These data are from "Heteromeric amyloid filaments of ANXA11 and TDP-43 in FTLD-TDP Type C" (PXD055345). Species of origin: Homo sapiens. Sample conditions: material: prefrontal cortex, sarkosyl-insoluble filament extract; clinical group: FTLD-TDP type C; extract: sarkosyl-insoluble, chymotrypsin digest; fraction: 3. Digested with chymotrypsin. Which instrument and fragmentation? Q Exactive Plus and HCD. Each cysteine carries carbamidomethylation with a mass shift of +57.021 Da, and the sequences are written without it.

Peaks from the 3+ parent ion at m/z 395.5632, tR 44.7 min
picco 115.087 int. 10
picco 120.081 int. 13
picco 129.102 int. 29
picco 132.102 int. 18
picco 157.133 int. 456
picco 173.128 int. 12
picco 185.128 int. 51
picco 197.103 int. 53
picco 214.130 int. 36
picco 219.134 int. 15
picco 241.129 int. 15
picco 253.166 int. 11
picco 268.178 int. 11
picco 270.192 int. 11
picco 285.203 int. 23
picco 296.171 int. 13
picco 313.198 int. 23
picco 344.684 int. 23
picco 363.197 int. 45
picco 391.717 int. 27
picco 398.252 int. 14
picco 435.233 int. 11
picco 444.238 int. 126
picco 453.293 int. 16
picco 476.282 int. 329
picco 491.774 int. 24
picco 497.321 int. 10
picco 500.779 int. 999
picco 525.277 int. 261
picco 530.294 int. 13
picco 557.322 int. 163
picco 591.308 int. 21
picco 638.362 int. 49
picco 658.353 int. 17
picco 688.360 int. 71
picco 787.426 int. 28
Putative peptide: AIGRVPDTRSL, 99%
Theoretical neutral mass: 1183.6673 Da | Precursor error: +0.4 ppm | Share of listed intensity explained: 75% | Protein: Thioredoxin reductase 2, mitochondrial (TXNRD2, Q9NNW7) | Species: Homo sapiens | Precursor neutral mass: 1183.668 Da | Order taken from the database: G3-R4, T8-R9
Explained peaks: y1+ 132.102, y2+ 219.134, y4+ 476.282, y5+ 591.308, y6+ 688.360, y6++ 344.684, y7+ 787.426, y9++ 500.779, y10++ 557.322, b2+ 185.128, b4+ 398.252, b5+ 497.321, y9-H2O++ 491.774, a2+ 157.133, int GR 214.130, int GRV 313.198